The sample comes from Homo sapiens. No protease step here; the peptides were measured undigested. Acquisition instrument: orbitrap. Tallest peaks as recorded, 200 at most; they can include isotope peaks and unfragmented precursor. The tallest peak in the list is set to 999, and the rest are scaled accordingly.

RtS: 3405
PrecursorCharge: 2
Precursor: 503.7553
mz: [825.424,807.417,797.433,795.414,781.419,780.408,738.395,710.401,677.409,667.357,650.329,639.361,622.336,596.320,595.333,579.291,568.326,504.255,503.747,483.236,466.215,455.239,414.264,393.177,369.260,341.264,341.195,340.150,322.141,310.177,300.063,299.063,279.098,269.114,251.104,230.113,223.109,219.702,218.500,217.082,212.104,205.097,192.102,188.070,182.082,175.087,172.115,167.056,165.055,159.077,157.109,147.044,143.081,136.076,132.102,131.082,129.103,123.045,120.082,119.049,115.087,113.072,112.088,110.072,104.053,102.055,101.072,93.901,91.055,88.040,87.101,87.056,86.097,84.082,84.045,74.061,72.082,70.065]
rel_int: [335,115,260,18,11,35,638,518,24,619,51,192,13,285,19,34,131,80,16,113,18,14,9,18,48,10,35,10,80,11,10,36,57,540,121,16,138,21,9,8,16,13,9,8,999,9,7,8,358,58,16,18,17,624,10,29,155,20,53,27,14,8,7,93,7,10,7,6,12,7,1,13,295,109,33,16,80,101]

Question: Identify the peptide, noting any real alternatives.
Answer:
- RYYIAASY	confident, 99%

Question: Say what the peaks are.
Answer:
86.097  imm. L/I
87.101  imm. L/I iso1
112.088  imm. R-NH3
115.087  int. AA-CO
131.082  int. AS-CO
136.076  imm. Y
143.081  int. AA
159.077  int. AS
182.082  y1
212.104  int. AAS-H2O
230.113  int. AAS
251.104  y2-H2O
269.114  y2
322.141  y3-H2O
340.150  y3
393.177  y4-H2O
455.239  a3
483.236  b3
568.326  a4
579.291  b4-NH3
596.320  b4
639.361  a5
650.329  b5-NH3
667.357  b5
710.401  a6
738.395  b6
797.433  a7
807.417  b7-H2O
825.424  b7

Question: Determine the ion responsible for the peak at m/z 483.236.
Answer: m/z 483.236, ion b3, the first 3 residues (RYY), charge 1+.